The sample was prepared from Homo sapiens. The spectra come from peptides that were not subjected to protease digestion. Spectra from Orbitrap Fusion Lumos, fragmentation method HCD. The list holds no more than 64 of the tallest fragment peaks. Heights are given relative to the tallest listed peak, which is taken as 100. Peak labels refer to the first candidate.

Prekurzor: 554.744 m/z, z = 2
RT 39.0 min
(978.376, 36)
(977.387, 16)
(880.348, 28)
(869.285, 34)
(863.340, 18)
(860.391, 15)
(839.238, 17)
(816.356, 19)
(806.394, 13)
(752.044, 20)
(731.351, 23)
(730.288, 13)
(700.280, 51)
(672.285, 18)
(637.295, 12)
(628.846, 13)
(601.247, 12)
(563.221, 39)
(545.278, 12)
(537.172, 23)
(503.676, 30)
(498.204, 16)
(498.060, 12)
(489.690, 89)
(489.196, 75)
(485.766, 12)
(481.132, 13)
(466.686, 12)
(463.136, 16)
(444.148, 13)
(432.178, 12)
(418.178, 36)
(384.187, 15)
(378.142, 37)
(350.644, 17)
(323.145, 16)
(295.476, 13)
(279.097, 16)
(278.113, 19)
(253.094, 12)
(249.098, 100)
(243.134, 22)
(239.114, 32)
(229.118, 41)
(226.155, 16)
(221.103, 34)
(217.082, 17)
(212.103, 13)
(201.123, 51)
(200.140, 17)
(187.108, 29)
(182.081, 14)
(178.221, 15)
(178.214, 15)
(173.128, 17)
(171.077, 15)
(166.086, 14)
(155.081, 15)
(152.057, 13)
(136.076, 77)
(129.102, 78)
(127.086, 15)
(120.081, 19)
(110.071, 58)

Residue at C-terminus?
Leucine or isoleucine, L/I.

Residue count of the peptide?
The peptide has 9 residues.

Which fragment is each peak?
731.351 [y6+]; 860.391 [y7+]; 249.098 [b2+]; 378.142 [b3+]; 563.221 [b5+]; 700.280 [b6+]; 350.644 [b6++]; 863.340 [b7+]; 432.178 [b7++]; 977.387 [b8+]; 489.196 [b8++]; 229.118 [y2-NH3+]; 221.103 [a2+]; 672.285 [a6+]; 323.145 [int GQH]; 110.071 [imm H]; 136.076 [imm Y]

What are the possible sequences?
[-17.0265]-QHEGQHYNI (prob. 99%)

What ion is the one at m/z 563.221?
The annotation at m/z 563.221 is b5+, which stands for the first 5 residues (QHEGQ), charge 1+.